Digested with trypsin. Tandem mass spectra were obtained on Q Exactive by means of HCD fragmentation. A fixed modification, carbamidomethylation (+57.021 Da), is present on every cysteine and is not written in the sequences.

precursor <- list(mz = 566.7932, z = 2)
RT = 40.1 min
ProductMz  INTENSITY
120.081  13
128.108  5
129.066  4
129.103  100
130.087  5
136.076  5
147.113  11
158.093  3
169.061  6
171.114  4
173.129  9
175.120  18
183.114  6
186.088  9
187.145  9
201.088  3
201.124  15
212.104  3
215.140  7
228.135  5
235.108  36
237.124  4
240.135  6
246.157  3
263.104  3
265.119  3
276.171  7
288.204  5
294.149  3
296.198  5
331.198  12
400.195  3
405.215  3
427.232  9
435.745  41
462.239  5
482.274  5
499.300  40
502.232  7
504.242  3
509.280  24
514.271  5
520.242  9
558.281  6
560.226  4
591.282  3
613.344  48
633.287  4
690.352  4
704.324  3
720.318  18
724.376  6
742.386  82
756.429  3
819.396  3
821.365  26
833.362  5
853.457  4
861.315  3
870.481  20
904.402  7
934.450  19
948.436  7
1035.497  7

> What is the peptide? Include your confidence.
DFKENPNLR (99%)

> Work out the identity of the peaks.
120.081 is immonium F; 158.093 is y1-NH3; 175.120 is y1; 212.104 is internal-NP; 228.135 is internal-NL; 235.108 is a2; 263.104 is b2; 276.171 is internal-FK; 288.204 is y2; 405.215 is internal-FKE; 427.232 is y7-NH3++; 435.745 is y7++; 482.274 is y4-NH3; 499.300 is y4; 502.232 is b4-H2O; 509.280 is y8++; 520.242 is b4; 558.281 is precursor-NH3++; 613.344 is y5; 724.376 is y6-H2O; 742.386 is y6; 853.457 is y7-NH3; 870.481 is y7